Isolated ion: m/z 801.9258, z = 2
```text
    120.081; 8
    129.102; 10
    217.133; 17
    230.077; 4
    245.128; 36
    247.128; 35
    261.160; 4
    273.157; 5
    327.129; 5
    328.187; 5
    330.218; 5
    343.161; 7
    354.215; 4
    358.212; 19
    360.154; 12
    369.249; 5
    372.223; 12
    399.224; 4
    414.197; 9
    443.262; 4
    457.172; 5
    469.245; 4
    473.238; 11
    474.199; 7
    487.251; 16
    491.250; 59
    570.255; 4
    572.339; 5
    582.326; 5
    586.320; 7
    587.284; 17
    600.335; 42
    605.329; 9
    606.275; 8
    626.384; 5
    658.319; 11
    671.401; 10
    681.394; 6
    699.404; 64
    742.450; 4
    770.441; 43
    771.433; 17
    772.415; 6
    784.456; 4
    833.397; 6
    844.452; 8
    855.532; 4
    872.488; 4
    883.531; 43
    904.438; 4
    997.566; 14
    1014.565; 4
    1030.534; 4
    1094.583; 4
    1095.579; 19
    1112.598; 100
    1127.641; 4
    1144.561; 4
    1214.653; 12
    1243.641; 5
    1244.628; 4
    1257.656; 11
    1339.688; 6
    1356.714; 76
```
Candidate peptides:
#1 SGKVDIVAINDPFID [firm]
Molecular formula: C72H115N17O24
Explained intensity: 82%
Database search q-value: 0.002
Protein's organism: Homo sapiens
Measured neutral mass: 1601.837 Da
Marked peaks: 120.081 imm. F; 217.133 internal PF-CO; 230.077 internal ND; 245.128 internal PF; 247.128 y2; 261.160 internal FI; 273.157 b3; 327.129 internal NDP; 328.187 internal VDI; 343.161 internal IND; 354.215 b4-H2O; 358.212 internal PFI; 360.154 internal DPF; 372.223 b4; 399.224 internal DIVA; 414.197 internal AIND; 469.245 b5-H2O; 473.238 y4-H2O; 474.199 internal NDPF; 487.251 b5; 491.250 y4; 572.339 a6; 582.326 b6-H2O; 600.335 b6; 605.329 b12^2; 606.275 y5; 681.394 b7-H2O; 699.404 b7; 742.450 a8; 770.441 b8; 833.397 y7; 855.532 a9; 883.531 b9; 904.438 y8; 997.566 b10; 1094.583 b11-H2O; 1095.579 b11-NH3; 1112.598 b11; 1339.688 b13-NH3; 1356.714 b13

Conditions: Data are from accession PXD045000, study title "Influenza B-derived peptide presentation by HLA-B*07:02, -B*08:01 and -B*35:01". The specimen is from Homo sapiens. Sample details: strain: C1R.B*07:02; material: B-lymphoblastoid cells; genotype: transfected with HLA-B*07:02; treatment: uninfected; extract: HLA class I peptides immunopurified with W6/32 antibody; fraction: pool 8. Sample preparation did not include digestion with a protease. Measurements were performed with Q Exactive as the instrument.